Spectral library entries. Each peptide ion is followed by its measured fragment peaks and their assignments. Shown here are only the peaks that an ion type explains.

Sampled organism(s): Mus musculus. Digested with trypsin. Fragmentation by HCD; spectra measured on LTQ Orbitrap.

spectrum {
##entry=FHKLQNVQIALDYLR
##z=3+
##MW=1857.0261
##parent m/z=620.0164
peak_mz	height	label
110.07	7	immonium H
120.08	21	immonium F
136.08	100	immonium Y
175.12	13	y(1)
285.13	17	b(2)
451.27	21	y(3)
566.29	13	y(4)
679.38	18	y(5)
750.41	43	y(6)
863.50	30	y(7)
974.53	11	y(8)-NH3
991.56	17	y(8)
}
Match probability: 99%

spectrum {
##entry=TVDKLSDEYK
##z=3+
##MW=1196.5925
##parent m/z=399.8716
peak_mz	height	label
129.10	100	y(1)-H2O
130.09	23	y(1)-NH3
136.08	55	immonium Y
147.11	29	y(1)
173.13	65	a(2)
201.12	8	b(2)
310.18	26	y(2)
332.11	8	SDE internal
357.21	5	DKL internal
421.21	11	y(3)-H2O
439.22	5	y(3)
445.20	7	LSDE internal
641.28	24	y(5)
754.36	22	y(6)
}
Match probability: 99%

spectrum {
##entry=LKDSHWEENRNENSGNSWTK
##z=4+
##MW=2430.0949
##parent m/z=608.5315
peak_mz	height	label
110.07	23	immonium H
129.10	100	y(1)-H2O
130.09	13	y(1)-NH3
147.11	19	y(1)
159.09	54	immonium W
225.10	11	SH internal
230.15	10	y(2)-H2O
248.16	36	y(2)
322.11	10	DSH-H2O internal
340.12	13	DSH internal
434.24	11	y(3)
468.22	5	KDSH internal
521.27	4	y(4)
526.21	5	DSHW internal
581.31	6	b(5)
663.29	6	y(16)³⁺
703.82	4	y(12)²⁺
730.64	17	y(18)³⁺
768.34	21	y(13)²⁺
773.34	35	y(19)³⁺
779.37	5	y(7)
823.86	4	y(14)-H2O²⁺
832.87	16	y(14)²⁺
833.36	24	y(14)²⁺ M+1
917.39	5	y(15)-NH3²⁺
925.90	29	y(15)²⁺
1095.47	5	y(18)²⁺
}
Match probability: 99%

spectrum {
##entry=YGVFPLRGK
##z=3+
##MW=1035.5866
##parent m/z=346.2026
peak_mz	height	label
112.09	1	immonium R-NH3
120.08	70	immonium F
129.10	35	y(1)-H2O
130.09	4	y(1)-NH3
136.08	100	immonium Y
147.11	5	y(1)
157.10	5	GV internal
183.15	5	PL-CO internal
193.10	3	a(2)
204.13	2	y(2)
211.14	3	PL internal
221.09	5	b(2)
285.69	19	y(5)²⁺
343.21	7	y(3)-NH3
359.22	2	y(6)²⁺
360.24	4	y(3)
367.24	4	PLR internal
456.29	4	y(4)-NH3
473.32	16	y(4)
553.35	9	y(5)-NH3
570.37	54	y(5)
700.42	3	y(6)-NH3
717.44	14	y(6)
}
Match probability: 99%